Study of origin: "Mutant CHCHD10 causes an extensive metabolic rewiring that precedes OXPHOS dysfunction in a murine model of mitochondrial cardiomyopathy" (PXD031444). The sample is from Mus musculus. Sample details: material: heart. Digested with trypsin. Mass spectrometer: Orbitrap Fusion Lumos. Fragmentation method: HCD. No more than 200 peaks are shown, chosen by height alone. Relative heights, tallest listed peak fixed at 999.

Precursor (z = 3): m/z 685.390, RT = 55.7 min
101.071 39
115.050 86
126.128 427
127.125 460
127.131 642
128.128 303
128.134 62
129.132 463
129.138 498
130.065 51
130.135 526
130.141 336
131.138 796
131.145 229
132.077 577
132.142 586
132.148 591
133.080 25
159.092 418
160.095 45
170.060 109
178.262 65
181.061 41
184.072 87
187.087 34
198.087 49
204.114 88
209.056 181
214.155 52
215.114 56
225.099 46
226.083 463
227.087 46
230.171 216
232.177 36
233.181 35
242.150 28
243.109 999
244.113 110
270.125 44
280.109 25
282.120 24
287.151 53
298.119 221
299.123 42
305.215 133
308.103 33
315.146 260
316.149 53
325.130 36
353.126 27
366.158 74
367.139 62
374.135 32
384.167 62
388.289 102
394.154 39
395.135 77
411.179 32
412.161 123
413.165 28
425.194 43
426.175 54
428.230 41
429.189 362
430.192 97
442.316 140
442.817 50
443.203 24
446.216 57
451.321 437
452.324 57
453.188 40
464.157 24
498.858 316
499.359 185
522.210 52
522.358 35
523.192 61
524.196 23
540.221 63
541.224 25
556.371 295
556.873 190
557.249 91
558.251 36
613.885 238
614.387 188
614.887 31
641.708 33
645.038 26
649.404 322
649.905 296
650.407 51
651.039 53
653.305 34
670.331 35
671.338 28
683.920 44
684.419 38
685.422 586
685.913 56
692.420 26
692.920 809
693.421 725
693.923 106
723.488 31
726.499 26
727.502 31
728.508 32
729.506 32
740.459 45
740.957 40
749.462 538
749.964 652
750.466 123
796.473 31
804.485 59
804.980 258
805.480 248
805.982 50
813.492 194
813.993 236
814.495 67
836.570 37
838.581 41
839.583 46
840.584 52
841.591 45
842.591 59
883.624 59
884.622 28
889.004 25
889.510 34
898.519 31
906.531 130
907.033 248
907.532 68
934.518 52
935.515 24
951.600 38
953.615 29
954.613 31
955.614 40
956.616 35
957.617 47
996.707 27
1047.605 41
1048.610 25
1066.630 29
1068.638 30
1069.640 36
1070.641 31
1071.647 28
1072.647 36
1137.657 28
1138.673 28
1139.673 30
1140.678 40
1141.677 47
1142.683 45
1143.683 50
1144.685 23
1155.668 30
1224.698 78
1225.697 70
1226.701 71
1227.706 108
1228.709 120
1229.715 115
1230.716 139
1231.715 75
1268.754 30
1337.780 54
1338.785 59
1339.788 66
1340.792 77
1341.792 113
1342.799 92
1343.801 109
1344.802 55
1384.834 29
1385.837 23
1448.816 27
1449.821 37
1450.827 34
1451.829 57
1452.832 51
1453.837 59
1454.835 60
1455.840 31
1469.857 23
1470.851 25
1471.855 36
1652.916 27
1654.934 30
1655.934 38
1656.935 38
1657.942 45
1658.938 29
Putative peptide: NQWQLSADDLK[+304.2071]K[+304.2071]
Estimated confidence: secure
Molecular formula: C79[13C]14H150N20[15N]4O27
Bonds covered: 10 of 11
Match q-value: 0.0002
Protein: 2',3'-cyclic-nucleotide 3'-phosphodiesterase (Cnp, P16330)
Precursor neutral mass: 2053.148 Da
Stretches of unproven order: N1-Q2
Labelled peaks: {"101.07": "immonium Q", "126.13": "tag reporter", "127.13": "tag reporter", "127.13": "tag reporter", "128.13": "tag reporter", "128.13": "tag reporter", "129.13": "tag reporter", "129.14": "tag reporter", "130.14": "tag reporter", "130.14": "tag reporter", "131.14": "tag reporter", "131.15": "tag reporter", "132.14": "tag reporter", "132.15": "tag reporter", "159.09": "immonium W", "160.10": "immonium W iso1", "214.16": "internal QL-CO", "215.11": "a2", "225.10": "b2-H2O", "226.08": "b2-NH3", "227.09": "b2-NH3 iso1", "242.15": "internal QL", "243.11": "b2", "244.11": "b2 iso1", "287.15": "internal QW-CO", "305.22": "intact tag", "315.15": "internal QW", "316.15": "internal QW iso1", "411.18": "b3-H2O", "412.16": "b3-NH3", "413.17": "b3-NH3 iso1", "428.23": "internal WQL", "429.19": "b3", "430.19": "b3 iso1", "442.32": "y2++", "442.82": "y2++ iso1", "443.20": "internal QWQ", "451.32": "y1", "452.32": "y1 iso1", "498.86": "y3++", "499.36": "y3++ iso1", "540.22": "b4-NH3", "541.22": "b4-NH3 iso1", "556.37": "y4++", "556.87": "y4++ iso1", "557.25": "b4", "558.25": "b4 iso1", "613.89": "y5++", "614.39": "y5++ iso1", "614.89": "y5++ iso2", "649.40": "y6++", "649.91": "y6++ iso1", "650.41": "y6++ iso2", "653.31": "b5-NH3", "670.33": "b5", "671.34": "b5 iso1", "692.92": "y7++", "693.42": "y7++ iso1", "693.92": "y7++ iso2", "740.46": "y8-H2O++", "740.96": "y8-H2O++ iso1", "749.46": "y8++", "749.96": "y8++ iso1", "750.47": "y8++ iso2", "804.49": "y9-H2O++", "804.98": "y9-NH3++", "805.48": "y9-NH3++ iso1", "805.98": "y9-NH3++ iso2", "813.49": "y9++", "813.99": "y9++ iso1", "814.50": "y9++ iso2", "883.62": "y2", "884.62": "y2 iso1", "906.53": "y10++", "907.03": "y10++ iso1", "907.53": "y10++ iso2", "996.71": "y3", "1384.83": "y7", "1385.84": "y7 iso1"}